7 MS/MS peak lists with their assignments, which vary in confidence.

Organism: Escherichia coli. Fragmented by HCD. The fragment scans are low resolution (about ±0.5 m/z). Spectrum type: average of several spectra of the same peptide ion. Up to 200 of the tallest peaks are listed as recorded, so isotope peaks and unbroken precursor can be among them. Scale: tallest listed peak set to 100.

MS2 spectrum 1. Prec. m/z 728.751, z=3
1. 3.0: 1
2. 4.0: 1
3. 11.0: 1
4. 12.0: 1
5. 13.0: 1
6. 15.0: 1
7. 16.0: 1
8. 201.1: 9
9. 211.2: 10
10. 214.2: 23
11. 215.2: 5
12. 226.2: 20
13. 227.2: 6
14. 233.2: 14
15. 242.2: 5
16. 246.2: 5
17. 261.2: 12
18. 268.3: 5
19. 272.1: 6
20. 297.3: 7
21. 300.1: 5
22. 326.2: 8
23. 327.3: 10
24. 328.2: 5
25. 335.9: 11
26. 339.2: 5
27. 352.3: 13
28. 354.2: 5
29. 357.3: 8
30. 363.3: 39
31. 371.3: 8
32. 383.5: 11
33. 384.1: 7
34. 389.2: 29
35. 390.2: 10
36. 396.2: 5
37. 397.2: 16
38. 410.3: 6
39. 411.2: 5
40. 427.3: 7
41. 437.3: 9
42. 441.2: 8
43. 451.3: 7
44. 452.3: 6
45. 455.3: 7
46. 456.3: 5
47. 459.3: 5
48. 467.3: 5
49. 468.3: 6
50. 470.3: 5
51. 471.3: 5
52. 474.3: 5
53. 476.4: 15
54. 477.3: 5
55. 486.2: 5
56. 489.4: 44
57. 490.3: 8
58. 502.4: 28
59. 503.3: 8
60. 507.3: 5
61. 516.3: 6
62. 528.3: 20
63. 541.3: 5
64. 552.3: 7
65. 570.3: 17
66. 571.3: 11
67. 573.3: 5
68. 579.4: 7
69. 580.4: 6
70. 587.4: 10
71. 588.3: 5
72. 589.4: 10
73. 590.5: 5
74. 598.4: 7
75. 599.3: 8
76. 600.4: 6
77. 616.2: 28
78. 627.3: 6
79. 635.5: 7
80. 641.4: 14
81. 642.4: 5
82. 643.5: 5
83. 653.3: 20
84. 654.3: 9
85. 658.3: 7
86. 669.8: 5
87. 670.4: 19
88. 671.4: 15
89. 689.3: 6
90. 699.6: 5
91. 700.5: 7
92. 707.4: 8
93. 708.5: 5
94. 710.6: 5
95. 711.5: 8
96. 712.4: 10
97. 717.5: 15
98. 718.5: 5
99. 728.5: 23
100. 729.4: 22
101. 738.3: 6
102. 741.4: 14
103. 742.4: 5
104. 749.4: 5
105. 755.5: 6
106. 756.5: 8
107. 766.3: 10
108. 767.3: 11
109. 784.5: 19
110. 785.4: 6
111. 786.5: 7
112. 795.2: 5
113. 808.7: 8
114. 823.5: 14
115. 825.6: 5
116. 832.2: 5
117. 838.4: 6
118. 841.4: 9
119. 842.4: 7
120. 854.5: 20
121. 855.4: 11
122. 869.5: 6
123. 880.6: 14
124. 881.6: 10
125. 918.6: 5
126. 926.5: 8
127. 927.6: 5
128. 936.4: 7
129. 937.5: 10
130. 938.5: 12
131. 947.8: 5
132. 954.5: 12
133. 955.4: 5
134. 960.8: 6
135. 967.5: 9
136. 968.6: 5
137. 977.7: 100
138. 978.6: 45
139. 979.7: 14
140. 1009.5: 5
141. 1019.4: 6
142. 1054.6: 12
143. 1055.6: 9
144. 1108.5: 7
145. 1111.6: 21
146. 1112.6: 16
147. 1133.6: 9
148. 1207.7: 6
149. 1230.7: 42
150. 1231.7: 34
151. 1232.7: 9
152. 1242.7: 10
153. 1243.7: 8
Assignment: GLPAGAGTDTLPGVPYQILPL[+6.0201]K (0.90)
Share of listed intensity explained: 31%
Protein match: Sensor protein KdpD (kdpD, P21865)
Interpreted peaks:
363.3 y3
476.4 y4
589.4 y5
717.5 y6
880.6 y7
977.7 y8
489.4 y8++
1133.6 y10
1230.7 y11
339.2 b4
396.2 b5
467.3 b6
841.4 b10
954.5 b11
1108.5 b13
1207.7 b14
653.3 b15++
459.3 y4-NH3
823.5 b10-H2O
936.4 b11-H2O
477.3 y4 M+1
590.5 y5 M+1
718.5 y6 M+1
881.6 y7 M+1
955.4 b11 M+1
978.6 y8 M+1
1231.7 y11 M+1

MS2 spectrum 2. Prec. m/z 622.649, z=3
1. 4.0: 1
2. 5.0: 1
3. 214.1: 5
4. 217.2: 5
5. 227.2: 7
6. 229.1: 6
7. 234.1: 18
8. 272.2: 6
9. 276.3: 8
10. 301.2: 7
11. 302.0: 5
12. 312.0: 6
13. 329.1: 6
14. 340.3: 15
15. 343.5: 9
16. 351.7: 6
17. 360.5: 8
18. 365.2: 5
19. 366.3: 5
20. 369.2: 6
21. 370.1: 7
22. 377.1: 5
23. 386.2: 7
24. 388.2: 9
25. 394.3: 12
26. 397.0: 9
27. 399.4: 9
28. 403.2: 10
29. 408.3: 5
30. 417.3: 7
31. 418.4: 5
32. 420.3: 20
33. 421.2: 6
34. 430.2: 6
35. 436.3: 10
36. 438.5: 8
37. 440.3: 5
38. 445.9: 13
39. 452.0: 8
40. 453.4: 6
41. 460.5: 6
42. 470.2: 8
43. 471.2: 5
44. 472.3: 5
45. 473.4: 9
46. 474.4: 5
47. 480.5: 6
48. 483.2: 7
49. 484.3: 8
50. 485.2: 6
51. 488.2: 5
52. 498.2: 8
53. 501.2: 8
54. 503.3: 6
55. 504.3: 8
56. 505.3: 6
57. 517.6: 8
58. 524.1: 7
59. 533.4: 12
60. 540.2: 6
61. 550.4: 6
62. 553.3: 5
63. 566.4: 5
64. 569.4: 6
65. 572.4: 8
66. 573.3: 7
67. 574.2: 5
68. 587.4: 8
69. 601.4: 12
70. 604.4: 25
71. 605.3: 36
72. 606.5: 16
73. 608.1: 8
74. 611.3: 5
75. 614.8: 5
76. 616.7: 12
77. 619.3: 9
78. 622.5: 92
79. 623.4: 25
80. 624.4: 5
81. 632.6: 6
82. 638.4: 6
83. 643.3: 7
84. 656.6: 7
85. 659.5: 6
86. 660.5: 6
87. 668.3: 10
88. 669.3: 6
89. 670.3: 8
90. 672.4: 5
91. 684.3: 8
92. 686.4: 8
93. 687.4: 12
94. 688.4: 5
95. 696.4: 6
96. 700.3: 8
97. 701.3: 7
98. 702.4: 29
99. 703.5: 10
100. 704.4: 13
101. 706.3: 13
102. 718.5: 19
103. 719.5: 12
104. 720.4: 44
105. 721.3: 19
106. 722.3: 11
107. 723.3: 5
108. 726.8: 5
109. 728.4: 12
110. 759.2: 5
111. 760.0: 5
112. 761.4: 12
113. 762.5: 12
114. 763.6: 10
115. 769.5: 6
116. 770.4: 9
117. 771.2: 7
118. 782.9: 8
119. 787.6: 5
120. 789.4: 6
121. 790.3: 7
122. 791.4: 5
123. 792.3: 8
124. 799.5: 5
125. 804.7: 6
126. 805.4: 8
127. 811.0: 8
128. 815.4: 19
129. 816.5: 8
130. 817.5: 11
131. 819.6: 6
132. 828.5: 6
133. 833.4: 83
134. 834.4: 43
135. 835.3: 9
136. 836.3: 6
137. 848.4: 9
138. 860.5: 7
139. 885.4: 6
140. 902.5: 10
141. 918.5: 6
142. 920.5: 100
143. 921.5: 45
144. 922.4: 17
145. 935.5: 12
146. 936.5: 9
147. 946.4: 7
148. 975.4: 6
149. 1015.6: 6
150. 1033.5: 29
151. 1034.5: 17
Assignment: M[+15.9949]KDIDTLISN[+0.9840]NALWSK (0.95)
Share of listed intensity explained: 33%
Protein match: Carbonic anhydrase 2 (can, P61517)
Interpreted peaks:
234.1 y2
420.3 y3
533.4 y4
604.4 y5
718.5 y6
920.5 y8
504.3 b4
619.3 b5
720.4 b6
403.2 y3-NH3
700.3 y6-H2O
902.5 y8-H2O
702.4 b6-H2O
517.6 y9++ or b9++
815.4 b7-H2O or y7-H2O
833.4 b7 or y7
1033.5 y9 or b9
616.7 precursor-H2O+++
421.2 y3 M+1
703.5 b6-H2O M+1
721.3 b6 M+1
921.5 y8 M+1

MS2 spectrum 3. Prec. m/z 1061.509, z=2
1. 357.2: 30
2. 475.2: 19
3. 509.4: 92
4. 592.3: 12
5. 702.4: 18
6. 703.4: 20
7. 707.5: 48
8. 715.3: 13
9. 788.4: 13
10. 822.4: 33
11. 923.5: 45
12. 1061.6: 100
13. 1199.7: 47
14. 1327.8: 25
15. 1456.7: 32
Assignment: GMDQYAEQLYTDVVDL[+6.0201]QK (0.90)
Share of listed intensity explained: 59%
Protein match: Iron uptake system component EfeO (efeO, P0AB24)
Interpreted peaks:
509.4 y4
707.5 y6
822.4 y7
923.5 y8
1199.7 y10
1327.8 y11
1456.7 y12

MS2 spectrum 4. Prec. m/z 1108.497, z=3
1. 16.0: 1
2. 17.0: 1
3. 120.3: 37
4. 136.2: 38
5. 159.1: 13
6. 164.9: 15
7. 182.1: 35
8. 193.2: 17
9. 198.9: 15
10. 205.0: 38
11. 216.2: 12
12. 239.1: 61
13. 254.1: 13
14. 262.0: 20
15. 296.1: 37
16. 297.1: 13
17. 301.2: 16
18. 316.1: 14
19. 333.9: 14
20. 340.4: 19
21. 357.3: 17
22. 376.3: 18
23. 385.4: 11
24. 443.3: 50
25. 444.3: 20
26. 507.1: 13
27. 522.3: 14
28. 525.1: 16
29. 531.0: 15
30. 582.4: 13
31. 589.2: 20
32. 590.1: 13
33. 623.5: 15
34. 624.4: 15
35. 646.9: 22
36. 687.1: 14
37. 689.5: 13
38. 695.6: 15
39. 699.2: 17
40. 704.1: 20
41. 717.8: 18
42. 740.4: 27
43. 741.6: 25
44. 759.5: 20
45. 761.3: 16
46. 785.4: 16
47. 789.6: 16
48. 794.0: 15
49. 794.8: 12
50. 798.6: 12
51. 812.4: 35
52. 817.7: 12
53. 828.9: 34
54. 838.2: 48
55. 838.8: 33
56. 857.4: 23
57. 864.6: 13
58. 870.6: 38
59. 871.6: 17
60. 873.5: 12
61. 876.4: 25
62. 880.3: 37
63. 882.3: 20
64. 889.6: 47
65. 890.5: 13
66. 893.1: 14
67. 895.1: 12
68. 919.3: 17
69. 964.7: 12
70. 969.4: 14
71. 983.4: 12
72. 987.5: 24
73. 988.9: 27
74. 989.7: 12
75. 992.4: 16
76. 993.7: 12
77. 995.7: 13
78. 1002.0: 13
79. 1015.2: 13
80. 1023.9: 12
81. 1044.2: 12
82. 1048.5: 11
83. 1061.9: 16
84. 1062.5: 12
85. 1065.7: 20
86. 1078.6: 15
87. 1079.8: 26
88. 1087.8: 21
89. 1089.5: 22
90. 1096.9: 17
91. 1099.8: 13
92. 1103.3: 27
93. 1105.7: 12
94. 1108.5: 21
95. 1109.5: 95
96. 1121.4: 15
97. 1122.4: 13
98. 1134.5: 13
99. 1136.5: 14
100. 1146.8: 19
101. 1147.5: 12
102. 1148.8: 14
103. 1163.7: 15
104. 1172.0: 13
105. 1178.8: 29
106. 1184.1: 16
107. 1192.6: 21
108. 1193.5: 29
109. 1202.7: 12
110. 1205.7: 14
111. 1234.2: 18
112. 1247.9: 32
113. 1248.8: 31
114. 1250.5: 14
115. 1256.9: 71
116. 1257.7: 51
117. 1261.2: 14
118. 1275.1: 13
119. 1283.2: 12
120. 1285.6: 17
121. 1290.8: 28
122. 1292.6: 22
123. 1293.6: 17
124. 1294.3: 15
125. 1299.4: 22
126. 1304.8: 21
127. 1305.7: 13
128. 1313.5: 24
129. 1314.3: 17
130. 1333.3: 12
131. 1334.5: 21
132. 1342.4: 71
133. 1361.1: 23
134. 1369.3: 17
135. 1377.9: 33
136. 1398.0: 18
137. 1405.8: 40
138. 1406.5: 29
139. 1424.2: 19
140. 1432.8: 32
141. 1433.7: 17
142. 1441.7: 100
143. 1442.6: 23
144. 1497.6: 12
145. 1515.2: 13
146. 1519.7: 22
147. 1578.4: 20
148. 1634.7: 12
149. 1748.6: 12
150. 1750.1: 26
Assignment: LGWSQYHDTGFINNN[+0.9840]GPTHENQLGAGAFGGY (0.75); alternatively LGWSQYHDTGFINNNGPTHEN[+0.9840]QLGAGAFGGY (0.10); alternatively LGWSQYHDTGFINN[+0.9840]NGPTHENQLGAGAFGGY (0.10)
Protein match: Outer membrane protein A (ompA, P0A910)
Interpreted peaks, assuming the first:
182.1 y1
239.1 y2
296.1 y3
443.3 y4
699.2 y8
812.4 y9
357.3 b3
987.5 b8
1292.6 b11
646.9 b11++
1519.7 b13
817.7 b14++
1192.6 b21++
1256.9 b22++
838.2 b22+++
1313.5 b23++
969.4 b8-H2O
1405.8 b26++ or b12
120.3 imm(F)
136.2 imm(Y)
159.1 imm(W)
1293.6 b11 M+1

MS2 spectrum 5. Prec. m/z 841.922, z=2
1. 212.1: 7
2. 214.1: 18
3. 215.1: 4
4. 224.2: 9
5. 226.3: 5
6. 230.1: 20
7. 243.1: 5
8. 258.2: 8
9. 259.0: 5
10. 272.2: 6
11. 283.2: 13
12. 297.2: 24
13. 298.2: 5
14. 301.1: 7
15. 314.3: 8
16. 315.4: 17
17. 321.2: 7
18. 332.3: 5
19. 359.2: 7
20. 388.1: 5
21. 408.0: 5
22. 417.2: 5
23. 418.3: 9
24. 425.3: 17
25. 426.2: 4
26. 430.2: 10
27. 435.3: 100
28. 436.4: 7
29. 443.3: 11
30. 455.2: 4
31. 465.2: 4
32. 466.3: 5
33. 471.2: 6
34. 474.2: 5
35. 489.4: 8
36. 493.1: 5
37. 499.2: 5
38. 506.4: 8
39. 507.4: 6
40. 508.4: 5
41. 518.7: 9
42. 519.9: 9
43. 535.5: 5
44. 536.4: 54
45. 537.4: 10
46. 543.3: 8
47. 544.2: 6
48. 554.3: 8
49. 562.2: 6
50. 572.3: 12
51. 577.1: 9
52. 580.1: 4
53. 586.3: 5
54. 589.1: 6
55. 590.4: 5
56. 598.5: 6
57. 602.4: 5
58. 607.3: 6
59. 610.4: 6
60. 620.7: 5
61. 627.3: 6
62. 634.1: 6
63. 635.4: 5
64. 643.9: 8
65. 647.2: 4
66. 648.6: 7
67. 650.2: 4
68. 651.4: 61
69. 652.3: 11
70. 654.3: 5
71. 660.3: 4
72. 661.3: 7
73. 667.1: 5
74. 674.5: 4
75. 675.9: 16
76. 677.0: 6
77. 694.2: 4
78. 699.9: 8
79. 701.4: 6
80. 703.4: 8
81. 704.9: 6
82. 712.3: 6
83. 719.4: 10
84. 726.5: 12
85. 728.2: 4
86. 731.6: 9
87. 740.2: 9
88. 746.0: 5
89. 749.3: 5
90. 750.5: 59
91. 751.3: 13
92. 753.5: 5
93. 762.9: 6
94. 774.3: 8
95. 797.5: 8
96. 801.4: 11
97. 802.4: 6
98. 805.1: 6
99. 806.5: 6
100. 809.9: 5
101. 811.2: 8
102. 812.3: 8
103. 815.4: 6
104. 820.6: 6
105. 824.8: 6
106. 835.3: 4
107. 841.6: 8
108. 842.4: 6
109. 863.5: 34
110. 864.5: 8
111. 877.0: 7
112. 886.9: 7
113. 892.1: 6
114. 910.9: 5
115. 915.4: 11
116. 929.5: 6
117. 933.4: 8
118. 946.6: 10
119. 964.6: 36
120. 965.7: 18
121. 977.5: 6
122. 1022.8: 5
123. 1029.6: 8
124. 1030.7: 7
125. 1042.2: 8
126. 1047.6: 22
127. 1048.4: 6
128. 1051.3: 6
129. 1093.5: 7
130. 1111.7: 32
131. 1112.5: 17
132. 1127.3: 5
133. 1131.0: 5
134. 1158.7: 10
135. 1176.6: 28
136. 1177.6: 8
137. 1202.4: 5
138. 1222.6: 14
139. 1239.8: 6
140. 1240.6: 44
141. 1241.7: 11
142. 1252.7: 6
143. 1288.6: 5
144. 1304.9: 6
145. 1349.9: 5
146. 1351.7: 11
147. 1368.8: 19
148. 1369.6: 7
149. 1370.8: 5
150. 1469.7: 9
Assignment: AAATQEM[+15.9949]TL[+6.0201]VDTPNAK (0.99)
Share of listed intensity explained: 27%
Protein match: Proline--tRNA ligase (proS, P16659)
Interpreted peaks:
332.3 y3
863.5 y8
964.6 y9
1111.7 y10
1240.6 y11
1368.8 y12
1469.7 y13
214.1 b3
315.4 b4
443.3 b5
572.3 b6
719.4 b7
1351.7 b13
627.3 y6-H2O
946.6 y9-H2O
1222.6 y11-H2O
297.2 b4-H2O
425.3 b5-H2O
554.3 b6-H2O
701.4 b7-H2O
726.5 y7-H2O or y13-H2O++
864.5 y8 M+1
965.7 y9 M+1
1112.5 y10 M+1
1241.7 y11 M+1
1369.6 y12 M+1

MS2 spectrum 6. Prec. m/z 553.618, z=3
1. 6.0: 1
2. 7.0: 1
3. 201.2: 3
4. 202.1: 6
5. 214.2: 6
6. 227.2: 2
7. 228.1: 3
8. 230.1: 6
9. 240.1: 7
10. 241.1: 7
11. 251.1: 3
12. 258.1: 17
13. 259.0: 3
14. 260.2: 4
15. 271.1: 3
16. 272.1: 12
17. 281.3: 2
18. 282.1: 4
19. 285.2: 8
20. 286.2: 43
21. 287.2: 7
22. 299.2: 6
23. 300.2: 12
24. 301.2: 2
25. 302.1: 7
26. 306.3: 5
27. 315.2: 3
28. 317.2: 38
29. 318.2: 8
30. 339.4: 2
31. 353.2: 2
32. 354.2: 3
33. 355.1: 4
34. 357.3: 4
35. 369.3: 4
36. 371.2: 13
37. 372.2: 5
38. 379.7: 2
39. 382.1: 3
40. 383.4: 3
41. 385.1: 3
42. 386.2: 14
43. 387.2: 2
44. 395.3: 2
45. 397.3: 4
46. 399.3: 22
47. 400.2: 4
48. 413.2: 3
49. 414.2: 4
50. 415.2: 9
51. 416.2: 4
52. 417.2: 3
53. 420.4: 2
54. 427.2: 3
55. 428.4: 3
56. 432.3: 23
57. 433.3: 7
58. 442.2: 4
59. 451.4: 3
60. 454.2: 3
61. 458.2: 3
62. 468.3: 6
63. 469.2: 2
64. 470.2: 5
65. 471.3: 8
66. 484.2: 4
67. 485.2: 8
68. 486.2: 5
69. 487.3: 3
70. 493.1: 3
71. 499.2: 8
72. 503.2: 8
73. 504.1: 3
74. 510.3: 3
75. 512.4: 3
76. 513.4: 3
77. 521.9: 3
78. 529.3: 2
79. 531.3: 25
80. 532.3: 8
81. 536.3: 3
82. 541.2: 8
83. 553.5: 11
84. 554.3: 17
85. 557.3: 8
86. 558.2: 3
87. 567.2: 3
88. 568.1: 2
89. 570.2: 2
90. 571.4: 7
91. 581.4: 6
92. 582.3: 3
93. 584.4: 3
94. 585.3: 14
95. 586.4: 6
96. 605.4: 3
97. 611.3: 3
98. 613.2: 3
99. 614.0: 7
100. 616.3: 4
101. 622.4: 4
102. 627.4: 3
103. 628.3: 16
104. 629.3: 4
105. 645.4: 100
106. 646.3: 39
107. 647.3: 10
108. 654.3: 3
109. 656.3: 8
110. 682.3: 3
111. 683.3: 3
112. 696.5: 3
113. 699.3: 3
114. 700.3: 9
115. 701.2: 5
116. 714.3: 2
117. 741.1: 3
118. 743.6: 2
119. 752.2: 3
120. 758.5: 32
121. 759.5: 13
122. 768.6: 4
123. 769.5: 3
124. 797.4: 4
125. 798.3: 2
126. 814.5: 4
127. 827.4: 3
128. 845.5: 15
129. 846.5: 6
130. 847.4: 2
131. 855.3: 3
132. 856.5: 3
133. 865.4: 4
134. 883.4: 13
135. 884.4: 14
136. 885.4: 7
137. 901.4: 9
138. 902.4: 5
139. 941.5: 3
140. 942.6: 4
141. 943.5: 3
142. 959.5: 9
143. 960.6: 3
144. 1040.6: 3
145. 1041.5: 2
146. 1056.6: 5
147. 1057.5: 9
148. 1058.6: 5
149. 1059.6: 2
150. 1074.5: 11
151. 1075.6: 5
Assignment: N[+0.9840]GLLWDNSLNVDGIK (0.99)
Share of listed intensity explained: 56%
Protein match: D-alanyl-D-alanine carboxypeptidase DacA (dacA, P0AEB2)
Interpreted peaks:
260.2 y2
317.2 y3
432.3 y4
531.3 y5
645.4 y6
758.5 y7
845.5 y8
959.5 y9
1074.5 y10
286.2 b3
399.3 b4
585.3 b5
700.3 b6
814.5 b7
901.4 b8
300.2 y3-NH3
415.2 y4-NH3
627.4 y6-H2O
628.3 y6-NH3
471.3 y9-H2O++
1057.5 y10-NH3
682.3 b6-H2O
883.4 b8-H2O
884.4 b8-NH3
258.1 a3
557.3 a5
400.2 b4 M+1
433.3 y4 M+1
532.3 y5 M+1
586.4 b5 M+1
629.3 y6-NH3 M+1
646.3 y6 M+1
701.2 b6 M+1
759.5 y7 M+1
846.5 y8 M+1
885.4 b8-NH3 M+1
902.4 b8 M+1
960.6 y9 M+1
1058.6 y10-NH3 M+1
1075.6 y10 M+1

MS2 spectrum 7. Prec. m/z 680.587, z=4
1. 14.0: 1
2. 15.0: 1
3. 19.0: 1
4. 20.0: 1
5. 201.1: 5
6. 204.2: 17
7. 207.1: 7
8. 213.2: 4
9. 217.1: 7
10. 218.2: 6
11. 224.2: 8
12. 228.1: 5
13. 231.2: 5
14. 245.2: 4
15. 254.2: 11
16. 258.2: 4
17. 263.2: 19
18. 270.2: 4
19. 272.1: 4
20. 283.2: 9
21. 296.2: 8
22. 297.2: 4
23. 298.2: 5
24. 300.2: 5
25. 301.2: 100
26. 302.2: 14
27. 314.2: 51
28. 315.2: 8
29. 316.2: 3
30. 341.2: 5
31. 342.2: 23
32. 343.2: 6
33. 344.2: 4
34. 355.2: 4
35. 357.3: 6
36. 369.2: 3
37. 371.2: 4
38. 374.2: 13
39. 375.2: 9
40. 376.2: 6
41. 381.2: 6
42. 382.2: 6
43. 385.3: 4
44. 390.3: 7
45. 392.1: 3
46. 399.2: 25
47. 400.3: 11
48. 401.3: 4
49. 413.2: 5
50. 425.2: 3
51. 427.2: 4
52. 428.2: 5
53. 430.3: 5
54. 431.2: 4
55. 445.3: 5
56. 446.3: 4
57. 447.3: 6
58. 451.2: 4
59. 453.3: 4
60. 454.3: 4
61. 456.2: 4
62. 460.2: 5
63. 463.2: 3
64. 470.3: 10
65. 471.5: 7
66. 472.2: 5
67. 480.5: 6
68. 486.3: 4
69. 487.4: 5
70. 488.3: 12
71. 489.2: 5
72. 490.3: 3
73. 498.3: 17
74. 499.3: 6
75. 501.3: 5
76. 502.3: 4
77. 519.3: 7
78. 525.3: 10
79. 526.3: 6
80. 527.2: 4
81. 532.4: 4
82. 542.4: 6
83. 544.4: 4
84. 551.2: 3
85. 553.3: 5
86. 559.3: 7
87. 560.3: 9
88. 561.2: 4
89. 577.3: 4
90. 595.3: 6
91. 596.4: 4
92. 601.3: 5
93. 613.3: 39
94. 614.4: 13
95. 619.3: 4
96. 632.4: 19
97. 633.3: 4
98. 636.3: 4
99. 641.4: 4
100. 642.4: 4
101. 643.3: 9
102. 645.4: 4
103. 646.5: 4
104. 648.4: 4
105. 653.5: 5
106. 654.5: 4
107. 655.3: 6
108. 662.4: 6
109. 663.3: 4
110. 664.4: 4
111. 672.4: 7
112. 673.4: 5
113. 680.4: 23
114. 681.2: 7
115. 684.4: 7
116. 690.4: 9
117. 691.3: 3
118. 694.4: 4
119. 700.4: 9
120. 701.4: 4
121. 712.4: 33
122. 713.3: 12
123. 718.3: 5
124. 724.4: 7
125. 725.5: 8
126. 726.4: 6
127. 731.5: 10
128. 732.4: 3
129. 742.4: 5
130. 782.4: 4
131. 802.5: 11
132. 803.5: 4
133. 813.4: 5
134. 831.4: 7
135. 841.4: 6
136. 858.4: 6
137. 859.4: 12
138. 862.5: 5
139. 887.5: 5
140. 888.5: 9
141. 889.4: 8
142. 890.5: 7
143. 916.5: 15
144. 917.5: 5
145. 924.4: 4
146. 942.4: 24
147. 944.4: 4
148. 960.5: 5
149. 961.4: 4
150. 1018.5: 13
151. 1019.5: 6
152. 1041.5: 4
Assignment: EN[+0.9840]NFALPAVNC[+57.0215]VGTDSINAVLETAAK (0.60); alternatively ENN[+0.9840]FALPAVNC[+57.0215]VGTDSINAVLETAAK (0.30)
Protein match: Fructose-bisphosphate aldolase class 2 (fbaA, P0AB71)
Interpreted peaks, assuming the first:
390.3 y4
519.3 y5
632.4 y6
731.5 y7
802.5 y8
916.5 y9
577.3 b5
690.4 b6
858.4 b8
342.2 b3-NH3
488.3 b4-H2O
560.3 b5-NH3
561.2 b5-NH3 M+1
633.3 y6 M+1
691.3 b6 M+1
732.4 y7 M+1
803.5 y8 M+1
917.5 y9 M+1